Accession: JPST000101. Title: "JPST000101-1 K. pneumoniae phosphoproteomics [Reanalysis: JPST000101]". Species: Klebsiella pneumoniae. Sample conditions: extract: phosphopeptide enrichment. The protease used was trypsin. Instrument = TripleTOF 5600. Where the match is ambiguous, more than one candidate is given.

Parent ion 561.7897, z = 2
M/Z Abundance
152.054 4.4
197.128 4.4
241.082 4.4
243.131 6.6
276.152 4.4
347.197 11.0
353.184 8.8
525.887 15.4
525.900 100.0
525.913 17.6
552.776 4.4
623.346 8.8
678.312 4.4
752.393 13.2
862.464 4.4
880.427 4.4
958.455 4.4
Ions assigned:
y2	276.152
y3	347.197
y5	623.346
y6	752.393
y7	880.427
b2	243.131
b3-H2O	353.184
b8-H2O	958.455
p-H2O++	552.776
Top candidate: EIQEYLAEK
Confidence: secure
Mods: none; Elemental formula: C50H79N11O18; Calculated mass: 1121.5605 Da; Backbone bonds with an ion: 5 of 8; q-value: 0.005; Measured neutral mass: 1121.565 Da